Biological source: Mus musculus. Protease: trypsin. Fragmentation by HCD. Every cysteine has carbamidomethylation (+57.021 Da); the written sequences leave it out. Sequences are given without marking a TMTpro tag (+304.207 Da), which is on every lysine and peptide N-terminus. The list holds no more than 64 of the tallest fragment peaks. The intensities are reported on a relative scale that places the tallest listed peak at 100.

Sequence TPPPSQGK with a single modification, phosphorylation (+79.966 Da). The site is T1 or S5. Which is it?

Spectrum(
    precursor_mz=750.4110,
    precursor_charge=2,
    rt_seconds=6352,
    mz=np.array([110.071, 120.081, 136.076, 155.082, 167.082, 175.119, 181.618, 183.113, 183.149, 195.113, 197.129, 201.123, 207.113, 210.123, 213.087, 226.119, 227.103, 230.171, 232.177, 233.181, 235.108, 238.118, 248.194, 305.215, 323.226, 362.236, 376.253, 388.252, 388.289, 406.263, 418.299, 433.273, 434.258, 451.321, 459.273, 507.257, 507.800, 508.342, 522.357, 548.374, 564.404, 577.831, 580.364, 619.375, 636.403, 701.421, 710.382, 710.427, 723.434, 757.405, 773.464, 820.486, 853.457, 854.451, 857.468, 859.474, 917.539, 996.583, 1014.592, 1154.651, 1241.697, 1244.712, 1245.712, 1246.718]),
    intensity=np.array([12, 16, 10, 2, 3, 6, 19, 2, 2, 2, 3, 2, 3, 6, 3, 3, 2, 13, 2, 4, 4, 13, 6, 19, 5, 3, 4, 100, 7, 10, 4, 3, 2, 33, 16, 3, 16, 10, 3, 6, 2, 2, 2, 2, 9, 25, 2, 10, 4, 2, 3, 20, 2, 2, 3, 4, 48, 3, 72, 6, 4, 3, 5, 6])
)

It is T1, and not S5, that fits y5 at 820.486, y6 at 917.539 and y7 at 1014.592. T1 carries the modification: T(ph)PPPSQGK.

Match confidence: 99%
Marked peaks: 451.321 y1; 508.342 y2; 636.403 y3; 723.434 y4; 820.486 y5; 917.539 y6; 459.273 y6(2+); 1014.592 y7; 507.800 y7(2+); 619.375 y3-NH3; 996.583 y7-H2O; 701.421 precursor-H3PO4(2+); 195.113 internal PP; 507.257 internal PPPSQ; 305.215 cleaved tag